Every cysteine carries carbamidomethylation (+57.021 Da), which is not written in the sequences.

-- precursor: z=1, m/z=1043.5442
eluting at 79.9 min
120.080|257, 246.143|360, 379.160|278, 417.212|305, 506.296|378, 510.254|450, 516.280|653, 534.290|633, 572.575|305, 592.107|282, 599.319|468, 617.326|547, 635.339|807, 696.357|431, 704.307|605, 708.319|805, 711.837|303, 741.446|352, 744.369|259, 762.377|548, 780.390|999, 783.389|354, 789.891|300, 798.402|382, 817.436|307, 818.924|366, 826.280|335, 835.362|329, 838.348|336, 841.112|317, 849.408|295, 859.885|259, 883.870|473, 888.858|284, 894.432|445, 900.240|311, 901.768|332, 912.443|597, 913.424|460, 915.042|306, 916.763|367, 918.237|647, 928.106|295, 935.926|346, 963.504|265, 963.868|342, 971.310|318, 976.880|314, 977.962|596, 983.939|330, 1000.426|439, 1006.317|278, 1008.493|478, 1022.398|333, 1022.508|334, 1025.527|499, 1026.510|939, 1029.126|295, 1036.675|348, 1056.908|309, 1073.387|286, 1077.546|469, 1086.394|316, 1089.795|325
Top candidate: FLSSVTYNL
Estimated confidence: 0.99
Mods: none | Formula: C49H74N10O15 | Precursor mass error: +3.3 ppm | Share of listed intensity explained: 35% | Cleavages seen: 6 of 8 | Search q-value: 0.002 | Protein match: DmX-like protein 2 (DMXL2, Q8TDJ6) | Position in protein: 108-116 | Neutral mass: 1042.537 Da
Annotated peaks: 120.08 -> imm. F | 246.14 -> y2 | 379.16 -> internal TYN | 417.21 -> b4-H2O | 506.30 -> a5 | 510.25 -> y4 | 516.28 -> b5-H2O | 534.29 -> b5 | 617.33 -> b6-H2O | 635.34 -> b6 | 696.36 -> y6 | 780.39 -> b7-H2O | 783.39 -> y7 | 798.40 -> b7 | 894.43 -> b8-H2O | 912.44 -> b8 | 1025.53 -> p-H2O | 1026.51 -> p-NH3

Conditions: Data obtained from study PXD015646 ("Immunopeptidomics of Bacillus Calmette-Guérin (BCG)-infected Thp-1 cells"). Sample conditions: organism: Homo sapiens infected with Mycobacterium bovis BCG; strain: THP-1; material: macrophage-like cells (PMA-differentiated); treatment: infection with BCG-GFP; extract: HLA class I-bound peptides (W6/32 immunoprecipitation); fraction: pooled odd HPLC fractions. Protease digestion: not performed. Data were collected on Orbitrap Fusion Lumos.